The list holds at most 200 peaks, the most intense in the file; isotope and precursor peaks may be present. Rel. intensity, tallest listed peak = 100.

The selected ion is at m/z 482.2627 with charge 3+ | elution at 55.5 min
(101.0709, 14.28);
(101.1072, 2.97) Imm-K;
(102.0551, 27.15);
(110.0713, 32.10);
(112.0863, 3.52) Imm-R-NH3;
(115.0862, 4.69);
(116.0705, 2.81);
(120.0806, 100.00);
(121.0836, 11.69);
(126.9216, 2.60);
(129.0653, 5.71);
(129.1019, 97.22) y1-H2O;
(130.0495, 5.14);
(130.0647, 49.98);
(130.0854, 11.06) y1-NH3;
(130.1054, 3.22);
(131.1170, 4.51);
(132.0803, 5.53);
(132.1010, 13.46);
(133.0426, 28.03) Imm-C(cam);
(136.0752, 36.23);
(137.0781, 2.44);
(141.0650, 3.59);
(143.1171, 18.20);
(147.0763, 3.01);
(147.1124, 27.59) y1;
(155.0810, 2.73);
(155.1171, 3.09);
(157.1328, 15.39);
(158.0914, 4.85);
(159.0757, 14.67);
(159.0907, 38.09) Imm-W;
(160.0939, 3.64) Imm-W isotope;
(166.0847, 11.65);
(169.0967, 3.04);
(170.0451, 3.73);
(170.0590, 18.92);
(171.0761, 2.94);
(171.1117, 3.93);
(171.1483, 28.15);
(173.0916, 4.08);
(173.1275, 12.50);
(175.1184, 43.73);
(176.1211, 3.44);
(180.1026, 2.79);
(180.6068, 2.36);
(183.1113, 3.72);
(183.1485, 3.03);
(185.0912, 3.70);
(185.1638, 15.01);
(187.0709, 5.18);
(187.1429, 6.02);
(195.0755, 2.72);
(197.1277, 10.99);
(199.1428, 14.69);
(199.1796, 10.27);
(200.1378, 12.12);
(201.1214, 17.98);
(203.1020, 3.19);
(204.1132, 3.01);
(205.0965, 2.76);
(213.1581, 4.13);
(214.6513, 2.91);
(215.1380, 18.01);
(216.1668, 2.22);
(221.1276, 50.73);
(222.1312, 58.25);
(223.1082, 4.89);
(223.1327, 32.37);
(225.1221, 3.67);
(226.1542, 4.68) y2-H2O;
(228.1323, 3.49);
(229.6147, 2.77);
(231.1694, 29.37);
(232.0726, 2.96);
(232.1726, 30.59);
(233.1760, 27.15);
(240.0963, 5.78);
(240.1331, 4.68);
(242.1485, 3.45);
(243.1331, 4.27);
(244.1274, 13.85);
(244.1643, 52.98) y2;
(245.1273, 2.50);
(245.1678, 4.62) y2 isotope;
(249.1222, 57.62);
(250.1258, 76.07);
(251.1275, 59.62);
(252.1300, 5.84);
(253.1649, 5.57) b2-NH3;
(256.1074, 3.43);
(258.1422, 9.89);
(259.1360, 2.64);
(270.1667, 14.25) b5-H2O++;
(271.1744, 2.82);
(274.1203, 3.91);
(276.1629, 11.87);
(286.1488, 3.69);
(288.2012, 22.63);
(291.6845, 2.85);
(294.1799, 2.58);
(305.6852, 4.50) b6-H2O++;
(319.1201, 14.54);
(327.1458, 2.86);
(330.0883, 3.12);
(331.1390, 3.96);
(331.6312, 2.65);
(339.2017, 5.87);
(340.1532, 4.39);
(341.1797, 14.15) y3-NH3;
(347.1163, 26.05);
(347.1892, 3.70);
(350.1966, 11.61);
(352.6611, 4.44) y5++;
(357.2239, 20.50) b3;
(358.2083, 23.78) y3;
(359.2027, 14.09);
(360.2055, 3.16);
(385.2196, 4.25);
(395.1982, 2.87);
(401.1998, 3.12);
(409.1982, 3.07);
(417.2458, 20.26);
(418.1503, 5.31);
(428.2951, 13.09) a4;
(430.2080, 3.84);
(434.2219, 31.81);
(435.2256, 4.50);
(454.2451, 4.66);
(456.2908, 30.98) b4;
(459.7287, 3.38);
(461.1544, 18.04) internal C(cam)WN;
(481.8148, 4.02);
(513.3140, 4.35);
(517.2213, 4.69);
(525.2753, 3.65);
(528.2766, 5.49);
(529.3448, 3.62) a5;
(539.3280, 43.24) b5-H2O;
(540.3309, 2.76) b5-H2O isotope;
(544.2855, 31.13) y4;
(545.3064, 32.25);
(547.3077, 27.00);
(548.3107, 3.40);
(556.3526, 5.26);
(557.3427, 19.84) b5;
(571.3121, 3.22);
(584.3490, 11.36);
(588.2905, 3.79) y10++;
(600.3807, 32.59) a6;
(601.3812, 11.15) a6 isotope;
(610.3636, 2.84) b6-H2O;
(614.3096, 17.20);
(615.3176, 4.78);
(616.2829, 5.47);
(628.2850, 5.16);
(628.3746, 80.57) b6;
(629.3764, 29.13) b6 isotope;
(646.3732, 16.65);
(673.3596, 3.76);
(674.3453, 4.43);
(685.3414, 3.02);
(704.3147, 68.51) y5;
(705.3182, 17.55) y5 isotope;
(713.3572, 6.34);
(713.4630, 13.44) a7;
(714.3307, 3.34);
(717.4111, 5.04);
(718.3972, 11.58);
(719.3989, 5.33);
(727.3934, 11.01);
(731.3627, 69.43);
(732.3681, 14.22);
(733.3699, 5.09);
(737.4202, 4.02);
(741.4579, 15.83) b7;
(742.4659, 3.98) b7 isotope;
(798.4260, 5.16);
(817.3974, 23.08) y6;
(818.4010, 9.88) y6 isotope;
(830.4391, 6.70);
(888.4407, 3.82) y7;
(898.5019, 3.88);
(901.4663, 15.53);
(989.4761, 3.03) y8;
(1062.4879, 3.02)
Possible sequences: {"RLSVTALC(cam)WNPK": "99%"}
Chemical formula: C64H105N19O17S; Theoretical neutral mass: 1443.7657 Da; Share of listed intensity explained: 33%; Backbone bonds with an ion: 10 of 11; From protein: Dynein axonemal intermediate chain 1 (DNAI1, Q9UI46); Taxon: Homo sapiens; Observed mass: 1443.766 Da; Order taken from the database: R1-L2

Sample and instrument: The sample was prepared from Homo sapiens. Sample conditions: material: ejaculated spermatozoa. Enzymatic digestion was performed using trypsin. Fragmented by HCD.